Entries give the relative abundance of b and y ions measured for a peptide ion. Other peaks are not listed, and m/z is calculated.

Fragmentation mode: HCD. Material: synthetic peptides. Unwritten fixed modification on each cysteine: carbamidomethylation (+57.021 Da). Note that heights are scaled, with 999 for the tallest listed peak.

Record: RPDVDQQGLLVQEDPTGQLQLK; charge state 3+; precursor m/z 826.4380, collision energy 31
mz=147.11 int=139 "y1"
mz=254.16 int=56 "b2"
mz=260.20 int=132 "y2"
mz=315.20 int=5 "y5^2"
mz=356.17 int=50 "b6^2"
mz=369.19 int=96 "b3"
mz=388.26 int=185 "y3"
mz=394.24 int=3 "y7^2"
mz=420.20 int=76 "b7^2"
mz=442.76 int=272 "y8^2"
mz=448.71 int=560 "b8^2"
mz=468.26 int=60 "b4"
mz=500.28 int=36 "y9^2"
mz=501.34 int=202 "y4"
mz=505.26 int=637 "b9^2"
mz=561.80 int=351 "b10^2"
mz=564.80 int=6 "y10^2"
mz=583.28 int=162 "b5"
mz=611.33 int=121 "b11^2"
mz=629.40 int=37 "y5"
mz=675.36 int=45 "b12^2"
mz=678.36 int=19 "y12^2"
mz=686.42 int=165 "y6"
mz=711.34 int=114 "b6"
mz=739.88 int=101 "b13^2"
mz=787.47 int=150 "y7"
mz=839.40 int=82 "b7"
mz=884.52 int=999 "y8"
mz=896.42 int=566 "b8"
mz=999.55 int=338 "y9"
mz=1009.51 int=849 "b9"
mz=1109.56 int=15 "b20^2"
mz=1112.58 int=27 "y20^2"
mz=1122.59 int=542 "b10"
mz=1128.59 int=369 "y10"
mz=1221.66 int=319 "b11"
mz=1256.65 int=201 "y11"
mz=1349.72 int=30 "b12"
mz=1355.72 int=94 "y12"
mz=1468.80 int=54 "y13"
mz=1478.76 int=59 "b13"
mz=1581.88 int=3 "y14"
mz=1593.79 int=52 "b14"
mz=1638.91 int=13 "y15"

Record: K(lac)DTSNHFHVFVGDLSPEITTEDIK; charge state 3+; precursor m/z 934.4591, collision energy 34
mz=147.11 int=160 "y1"
mz=260.20 int=248 "y2"
mz=316.15 int=246 "b2"
mz=375.22 int=80 "y3"
mz=417.20 int=86 "b3"
mz=504.27 int=81 "y4"
mz=520.23 int=999 "b8^2"
mz=523.27 int=152 "y9^2"
mz=566.79 int=20 "y10^2"
mz=569.77 int=558 "b9^2"
mz=605.31 int=192 "y5"
mz=618.27 int=29 "b5"
mz=643.30 int=519 "b10^2"
mz=692.84 int=133 "b11^2"
mz=706.36 int=316 "y6"
mz=721.35 int=29 "b12^2"
mz=755.33 int=117 "b6"
mz=778.86 int=475 "b13^2"
mz=819.45 int=231 "y7"
mz=835.40 int=67 "b14^2"
mz=878.92 int=68 "b15^2"
mz=902.40 int=269 "b7"
mz=948.49 int=119 "y8"
mz=991.97 int=25 "b17^2"
mz=1039.46 int=372 "b8"
mz=1045.54 int=780 "y9"
mz=1132.57 int=390 "y10"
mz=1138.53 int=246 "b9"
mz=1245.66 int=117 "y11"
mz=1285.60 int=125 "b10"
mz=1360.68 int=52 "y12"
mz=1384.66 int=47 "b11"
mz=1417.71 int=251 "y13"
mz=1441.69 int=34 "b12"
mz=1516.77 int=76 "y14"
mz=1556.71 int=89 "b13"
mz=1663.84 int=40 "y15"
mz=1669.80 int=38 "b14"
mz=1756.83 int=24 "b15"

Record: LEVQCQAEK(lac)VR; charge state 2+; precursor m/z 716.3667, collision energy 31
mz=175.12 int=999 "y1"
mz=243.13 int=831 "b2"
mz=274.19 int=104 "y2"
mz=474.30 int=90 "y3"
mz=481.74 int=32 "y7^2"
mz=545.77 int=14 "y8^2"
mz=603.35 int=211 "y4"
mz=674.38 int=483 "y5"
mz=758.35 int=68 "b6"
mz=802.44 int=230 "y6"
mz=962.47 int=22 "y7"

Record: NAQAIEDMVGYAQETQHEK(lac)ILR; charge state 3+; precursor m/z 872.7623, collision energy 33
mz=175.12 int=268 "y1"
mz=186.09 int=298 "b2"
mz=288.20 int=224 "y2"
mz=314.15 int=999 "b3"
mz=385.18 int=694 "b4"
mz=401.29 int=131 "y3"
mz=434.26 int=36 "y6^2"
mz=498.27 int=83 "b5"
mz=548.81 int=60 "y8^2"
mz=601.40 int=262 "y4"
mz=613.33 int=27 "y9^2"
mz=677.36 int=76 "y10^2"
mz=712.88 int=273 "y11^2"
mz=730.45 int=232 "y5"
mz=742.34 int=30 "b7"
mz=794.41 int=177 "y12^2"
mz=822.92 int=689 "y13^2"
mz=867.50 int=447 "y6"
mz=872.45 int=307 "y14^2"
mz=873.38 int=46 "b8"
mz=937.98 int=172 "y15^2"
mz=995.49 int=111 "y16^2"
mz=995.56 int=187 "y7"
mz=1060.01 int=290 "y17^2"
mz=1096.61 int=487 "y8"
mz=1116.55 int=144 "y18^2"
mz=1152.07 int=141 "y19^2"
mz=1216.10 int=19 "y20^2"
mz=1225.65 int=474 "y9"
mz=1353.71 int=477 "y10"
mz=1424.75 int=594 "y11"
mz=1587.81 int=132 "y12"
mz=1644.83 int=599 "y13"
mz=1743.90 int=94 "y14"
mz=1874.94 int=15 "y15"

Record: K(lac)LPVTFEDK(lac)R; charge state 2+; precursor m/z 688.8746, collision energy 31
mz=175.12 int=241 "y1"
mz=314.21 int=220 "b2"
mz=375.24 int=220 "y2"
mz=383.69 int=11 "y5^2"
mz=411.26 int=27 "b3"
mz=444.25 int=12 "b7^2"
mz=490.26 int=48 "y3"
mz=510.33 int=5 "b4"
mz=532.27 int=471 "y8^2"
mz=619.30 int=73 "y4"
mz=766.37 int=142 "y5"
mz=867.42 int=366 "y6"
mz=887.49 int=12 "b7"
mz=966.49 int=63 "y7"
mz=1063.54 int=999 "y8"
mz=1176.63 int=147 "y9"

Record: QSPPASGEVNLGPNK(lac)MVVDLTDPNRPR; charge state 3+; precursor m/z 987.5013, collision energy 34
mz=175.12 int=222 "y1"
mz=216.10 int=60 "b2"
mz=272.17 int=126 "y2"
mz=313.15 int=89 "b3"
mz=320.19 int=999 "y5^2"
mz=484.77 int=199 "y8^2"
mz=639.37 int=853 "y5"
mz=940.99 int=178 "y16^2"
mz=968.53 int=154 "y8"
mz=1054.55 int=160 "y18^2"
mz=1104.08 int=65 "y19^2"

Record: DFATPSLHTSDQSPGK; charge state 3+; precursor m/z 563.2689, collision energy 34
mz=147.11 int=290 "y1"
mz=204.13 int=180 "y2"
mz=263.10 int=834 "b2"
mz=301.19 int=999 "y3"
mz=334.14 int=223 "b3"
mz=388.22 int=143 "y4"
mz=435.19 int=47 "b4"
mz=478.73 int=170 "y9^2"
mz=516.28 int=186 "y5"
mz=535.27 int=67 "y10^2"
mz=578.78 int=96 "y11^2"
mz=627.31 int=967 "y12^2"
mz=631.30 int=45 "y6"
mz=677.83 int=236 "y13^2"
mz=713.35 int=152 "y14^2"
mz=718.34 int=245 "y7"
mz=742.84 int=34 "b14^2"
mz=819.38 int=516 "y8"
mz=956.44 int=430 "y9"
mz=1069.53 int=76 "y10"
mz=1156.56 int=88 "y11"
mz=1253.61 int=151 "y12"

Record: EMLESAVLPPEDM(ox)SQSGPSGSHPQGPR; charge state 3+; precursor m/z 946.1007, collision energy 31
mz=165.10 int=13 "y3^2"
mz=175.12 int=455 "y1"
mz=229.13 int=41 "y4^2"
mz=272.17 int=214 "y2"
mz=374.17 int=248 "b3"
mz=503.22 int=125 "b4"
mz=554.30 int=343 "y5"
mz=582.28 int=15 "y12^2"
mz=590.25 int=40 "b5"
mz=661.29 int=105 "b6"
mz=691.36 int=41 "y6"
mz=760.35 int=140 "b7"
mz=820.86 int=112 "y16^2"
mz=835.42 int=183 "y8"
mz=982.43 int=999 "y19^2"
mz=1019.50 int=86 "y10"
mz=1038.97 int=382 "y20^2"
mz=1067.54 int=9 "b10"
mz=1076.52 int=35 "y11"
mz=1163.56 int=173 "y12"
mz=1167.54 int=94 "y23^2"
mz=1190.53 int=12 "b23^2"
mz=1232.06 int=15 "y24^2"
mz=1378.65 int=90 "y14"
mz=1963.86 int=30 "y19"